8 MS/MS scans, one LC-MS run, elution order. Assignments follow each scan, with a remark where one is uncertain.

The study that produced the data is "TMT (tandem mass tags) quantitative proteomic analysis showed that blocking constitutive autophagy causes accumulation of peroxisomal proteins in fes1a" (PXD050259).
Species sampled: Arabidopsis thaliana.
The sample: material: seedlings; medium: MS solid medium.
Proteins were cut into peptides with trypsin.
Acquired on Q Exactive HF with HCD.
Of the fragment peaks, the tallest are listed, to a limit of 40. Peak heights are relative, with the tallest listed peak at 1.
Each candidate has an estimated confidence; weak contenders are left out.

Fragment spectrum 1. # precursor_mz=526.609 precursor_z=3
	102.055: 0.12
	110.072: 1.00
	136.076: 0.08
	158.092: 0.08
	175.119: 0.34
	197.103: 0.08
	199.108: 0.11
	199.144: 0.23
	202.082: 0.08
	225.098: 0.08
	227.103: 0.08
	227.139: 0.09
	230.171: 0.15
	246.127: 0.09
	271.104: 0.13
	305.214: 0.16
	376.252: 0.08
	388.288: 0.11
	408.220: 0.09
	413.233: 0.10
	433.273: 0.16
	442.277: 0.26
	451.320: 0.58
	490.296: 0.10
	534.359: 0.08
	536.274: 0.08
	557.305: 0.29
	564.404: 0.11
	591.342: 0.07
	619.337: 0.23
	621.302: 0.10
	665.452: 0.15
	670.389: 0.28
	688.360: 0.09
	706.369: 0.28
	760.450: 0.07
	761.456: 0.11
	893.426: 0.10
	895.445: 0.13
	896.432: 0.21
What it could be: {"[+304.2071]-QGESHLDAM[+15.9949]LR with an M+1 precursor": 0.99}
Share of listed intensity explained: 54%
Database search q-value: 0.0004
Order taken from the database: H5-L6, A8-L10
Marked peaks:
175.119,y1+
621.302,y5+
433.273,b1+
490.296,b2+
619.337,b3+
706.369,b4+
536.274,b7++
158.092,y1-NH3+
442.277,y4-CH4SO+
557.305,y5-CH4SO+
670.389,y6-CH4SO+
688.360,b4-H2O+
591.342,a3+
102.055,E immonium
110.072,H immonium
305.214,intact tag

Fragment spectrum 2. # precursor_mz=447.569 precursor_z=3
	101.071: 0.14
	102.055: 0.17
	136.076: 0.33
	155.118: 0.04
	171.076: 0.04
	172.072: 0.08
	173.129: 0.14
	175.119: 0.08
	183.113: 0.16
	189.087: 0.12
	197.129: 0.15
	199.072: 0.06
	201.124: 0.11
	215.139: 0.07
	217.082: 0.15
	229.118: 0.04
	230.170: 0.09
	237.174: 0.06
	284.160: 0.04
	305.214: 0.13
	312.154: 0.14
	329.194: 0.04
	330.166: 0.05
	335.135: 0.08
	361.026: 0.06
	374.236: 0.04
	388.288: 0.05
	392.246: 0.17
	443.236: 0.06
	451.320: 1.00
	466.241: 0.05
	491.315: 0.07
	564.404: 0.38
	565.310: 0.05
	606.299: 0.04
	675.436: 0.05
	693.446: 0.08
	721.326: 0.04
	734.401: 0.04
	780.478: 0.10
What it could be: {"[+304.2071]-SVQDYNGPR with an M+1 precursor": 0.98}
Share of listed intensity explained: 24%
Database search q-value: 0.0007
Order taken from the database: G7-P8
Marked peaks:
175.119,y1+
329.194,y3+
443.236,y4+
606.299,y5+
721.326,y6+
392.246,b1+
491.315,b2+
734.401,b4+
101.071,Q immonium
136.076,Y immonium
305.214,intact tag

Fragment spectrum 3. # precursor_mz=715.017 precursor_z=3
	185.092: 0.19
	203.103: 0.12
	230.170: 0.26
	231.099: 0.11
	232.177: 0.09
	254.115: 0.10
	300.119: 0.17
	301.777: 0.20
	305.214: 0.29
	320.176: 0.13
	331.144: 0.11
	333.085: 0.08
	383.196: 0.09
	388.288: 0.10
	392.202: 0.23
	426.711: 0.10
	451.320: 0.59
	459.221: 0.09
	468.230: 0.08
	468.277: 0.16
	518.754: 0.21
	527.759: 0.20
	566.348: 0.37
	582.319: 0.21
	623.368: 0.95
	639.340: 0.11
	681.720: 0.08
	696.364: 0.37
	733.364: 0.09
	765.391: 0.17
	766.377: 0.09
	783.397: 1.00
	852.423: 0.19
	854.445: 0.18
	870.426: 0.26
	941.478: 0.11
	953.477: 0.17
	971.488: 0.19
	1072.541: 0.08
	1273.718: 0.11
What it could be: {"[+304.2071]-YNGGSSTTESAC[+57.0215]GDK[+304.2071] with an M+1 precursor": 0.99}
Share of listed intensity explained: 75%
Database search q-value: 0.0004
Order taken from the database: none
Marked peaks:
451.320,y1+
566.348,y2+
623.368,y3+
392.202,y4++
854.445,y5+
941.478,y6+
468.277,b1+
582.319,b2+
639.340,b3+
696.364,b4+
783.397,b5+
870.426,b6+
971.488,b7+
1072.541,b8+
383.196,y4-H2O++
765.391,b5-H2O+
766.377,b5-NH3+
852.423,b6-H2O+
953.477,b7-H2O+
185.092,internal TT-H2O
203.103,internal TT
231.099,internal TE
333.085,internal C[+57.0215]GD
305.214,intact tag

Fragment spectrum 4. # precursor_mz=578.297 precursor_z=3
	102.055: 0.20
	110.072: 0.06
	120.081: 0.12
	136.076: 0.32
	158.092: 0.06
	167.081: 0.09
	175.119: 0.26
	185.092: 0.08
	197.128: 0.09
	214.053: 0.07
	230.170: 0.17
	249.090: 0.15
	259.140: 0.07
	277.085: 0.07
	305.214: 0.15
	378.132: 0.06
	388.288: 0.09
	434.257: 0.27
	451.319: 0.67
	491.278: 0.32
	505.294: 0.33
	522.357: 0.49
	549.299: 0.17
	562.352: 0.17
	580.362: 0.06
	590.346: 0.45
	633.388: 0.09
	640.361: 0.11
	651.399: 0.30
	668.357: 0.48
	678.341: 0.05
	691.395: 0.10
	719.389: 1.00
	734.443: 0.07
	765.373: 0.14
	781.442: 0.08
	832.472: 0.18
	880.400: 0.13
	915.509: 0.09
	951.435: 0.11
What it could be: {"[+304.2071]-EAYIADSESSSIR with an M+1 precursor": 0.99}
Share of listed intensity explained: 36%
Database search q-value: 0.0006
Order taken from the database: S9-I12
Marked peaks:
175.119,y1+
549.299,y5+
678.341,y6+
765.373,y7+
880.400,y8+
951.435,y9+
434.257,b1+
505.294,b2+
668.357,b3+
781.442,b4+
158.092,y1-NH3+
640.361,a3+
102.055,E immonium
136.076,Y immonium
305.214,intact tag

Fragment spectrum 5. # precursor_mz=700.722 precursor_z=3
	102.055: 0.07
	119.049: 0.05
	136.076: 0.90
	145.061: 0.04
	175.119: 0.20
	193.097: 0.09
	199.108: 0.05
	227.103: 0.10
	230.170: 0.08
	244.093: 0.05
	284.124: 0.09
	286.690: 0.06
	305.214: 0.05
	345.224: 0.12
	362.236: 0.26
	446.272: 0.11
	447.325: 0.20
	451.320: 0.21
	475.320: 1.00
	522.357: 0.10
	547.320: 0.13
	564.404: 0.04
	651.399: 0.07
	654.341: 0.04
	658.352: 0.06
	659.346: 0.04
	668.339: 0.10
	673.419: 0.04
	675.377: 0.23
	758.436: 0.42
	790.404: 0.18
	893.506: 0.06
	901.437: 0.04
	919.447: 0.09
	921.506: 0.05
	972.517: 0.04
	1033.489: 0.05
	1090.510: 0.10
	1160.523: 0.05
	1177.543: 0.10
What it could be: {"[+304.2071]-RLDTGEETELEAK[+304.2071] with an M+1 precursor": 0.85}
Share of listed intensity explained: 11%
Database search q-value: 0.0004
Order taken from the database: R1-E9
Marked peaks:
451.320,y1+
522.357,y2+
651.399,y3+
668.339,b9++
102.055,E immonium
305.214,intact tag

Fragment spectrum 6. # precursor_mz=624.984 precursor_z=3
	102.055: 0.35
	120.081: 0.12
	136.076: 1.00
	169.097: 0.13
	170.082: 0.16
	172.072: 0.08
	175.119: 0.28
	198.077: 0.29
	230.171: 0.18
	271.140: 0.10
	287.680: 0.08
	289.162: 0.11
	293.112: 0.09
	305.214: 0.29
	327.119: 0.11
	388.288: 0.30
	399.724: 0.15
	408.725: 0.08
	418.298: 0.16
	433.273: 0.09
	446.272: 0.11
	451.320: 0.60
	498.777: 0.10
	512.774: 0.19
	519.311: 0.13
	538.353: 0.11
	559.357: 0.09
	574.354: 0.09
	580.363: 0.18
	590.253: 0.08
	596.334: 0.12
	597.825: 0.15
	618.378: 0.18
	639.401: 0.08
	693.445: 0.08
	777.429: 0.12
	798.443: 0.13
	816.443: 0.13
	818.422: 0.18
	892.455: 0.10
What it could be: not identified

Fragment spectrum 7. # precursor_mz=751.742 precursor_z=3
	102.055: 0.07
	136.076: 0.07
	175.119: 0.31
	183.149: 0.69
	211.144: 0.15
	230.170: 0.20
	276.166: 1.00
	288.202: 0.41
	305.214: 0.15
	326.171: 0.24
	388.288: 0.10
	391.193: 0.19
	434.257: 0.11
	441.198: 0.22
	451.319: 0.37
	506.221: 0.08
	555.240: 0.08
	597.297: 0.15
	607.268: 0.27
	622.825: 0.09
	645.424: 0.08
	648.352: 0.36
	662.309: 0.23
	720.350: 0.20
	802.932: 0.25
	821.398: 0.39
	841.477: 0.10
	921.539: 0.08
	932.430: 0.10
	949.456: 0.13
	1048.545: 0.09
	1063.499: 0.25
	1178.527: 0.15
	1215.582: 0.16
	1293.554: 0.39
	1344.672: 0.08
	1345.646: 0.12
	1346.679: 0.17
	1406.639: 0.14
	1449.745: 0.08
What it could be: {"[+304.2071]-EVDPLRDDSPPEFK[+304.2071] with an M+1 precursor": 0.80}
Marked peaks:
451.319,y1+
921.539,y5+
802.932,y11++
434.257,b1+
648.352,b3+
622.825,b8++
102.055,E immonium
305.214,intact tag

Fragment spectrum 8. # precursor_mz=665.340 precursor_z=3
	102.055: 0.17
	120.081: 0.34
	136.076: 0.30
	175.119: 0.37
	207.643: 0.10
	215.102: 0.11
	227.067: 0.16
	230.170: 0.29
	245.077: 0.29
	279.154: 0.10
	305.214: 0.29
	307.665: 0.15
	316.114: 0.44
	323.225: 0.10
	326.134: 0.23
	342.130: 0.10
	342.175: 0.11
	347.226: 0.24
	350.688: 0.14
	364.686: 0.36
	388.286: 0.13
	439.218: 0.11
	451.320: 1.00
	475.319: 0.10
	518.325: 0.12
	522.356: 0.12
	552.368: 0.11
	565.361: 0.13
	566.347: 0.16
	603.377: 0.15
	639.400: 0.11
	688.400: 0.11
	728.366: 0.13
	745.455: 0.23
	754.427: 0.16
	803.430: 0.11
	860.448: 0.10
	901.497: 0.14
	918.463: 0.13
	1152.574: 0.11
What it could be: {"[+304.2071]-HN[+0.9840]GNISFDDVTEIAR with an M+1 precursor": 0.70}
Marked peaks:
175.119,y1+
688.400,y6+
803.430,y7+
279.154,b2++
307.665,b3++
728.366,b4+
364.686,b4++
102.055,E immonium
120.081,F immonium
305.214,intact tag